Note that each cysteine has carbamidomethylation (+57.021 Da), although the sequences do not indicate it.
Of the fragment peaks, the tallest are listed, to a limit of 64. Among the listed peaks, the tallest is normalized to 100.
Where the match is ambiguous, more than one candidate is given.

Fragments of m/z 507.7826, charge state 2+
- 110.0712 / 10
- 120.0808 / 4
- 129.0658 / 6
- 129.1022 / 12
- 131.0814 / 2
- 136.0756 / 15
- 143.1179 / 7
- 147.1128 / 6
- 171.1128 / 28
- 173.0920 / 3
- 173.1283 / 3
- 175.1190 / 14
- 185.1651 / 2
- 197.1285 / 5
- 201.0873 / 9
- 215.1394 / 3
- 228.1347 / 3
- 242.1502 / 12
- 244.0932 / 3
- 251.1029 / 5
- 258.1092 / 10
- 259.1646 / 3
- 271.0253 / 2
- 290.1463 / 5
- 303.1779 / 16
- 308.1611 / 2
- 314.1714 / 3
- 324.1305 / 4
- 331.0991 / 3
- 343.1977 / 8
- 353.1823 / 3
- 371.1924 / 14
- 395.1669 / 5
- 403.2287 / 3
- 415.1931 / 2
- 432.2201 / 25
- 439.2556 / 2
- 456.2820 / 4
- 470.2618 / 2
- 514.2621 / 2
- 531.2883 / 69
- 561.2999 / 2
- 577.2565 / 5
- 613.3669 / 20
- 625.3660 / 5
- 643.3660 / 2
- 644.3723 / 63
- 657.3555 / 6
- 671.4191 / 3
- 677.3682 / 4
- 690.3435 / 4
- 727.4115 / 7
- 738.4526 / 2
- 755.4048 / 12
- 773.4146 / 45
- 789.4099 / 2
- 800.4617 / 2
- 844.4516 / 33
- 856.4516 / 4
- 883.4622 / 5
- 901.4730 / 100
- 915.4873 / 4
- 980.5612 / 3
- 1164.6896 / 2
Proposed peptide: LGAEIVEGAR
Confidence in the match: very high, 99%
Other possibilities: none
Modified residues: none
Elemental formula: C43H75N13O15
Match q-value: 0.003
Observed mass: 1013.551 Da
Peaks accounted for:
- internal GA, 129.0658
- a2, 143.1179
- b2, 171.1128
- internal AE-CO, 173.0920
- y1, 175.1190
- internal AE, 201.0873
- b3, 242.1502
- internal GAE, 258.1092
- y3, 303.1779
- internal AEI, 314.1714
- a4, 343.1977
- b4-H2O, 353.1823
- b4, 371.1924
- y4-NH3, 415.1931
- y4, 432.2201
- y5-NH3, 514.2621
- y5, 531.2883
- y6, 644.3723
- y7-H2O, 755.4048
- y7, 773.4146
- y8, 844.4516
- y9-H2O, 883.4622
- y9, 901.4730

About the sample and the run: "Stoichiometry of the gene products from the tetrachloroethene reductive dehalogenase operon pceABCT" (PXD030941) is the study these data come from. Proteolysis was carried out with trypsin. The experiment used Orbitrap Exploris 480 as its mass spectrometer.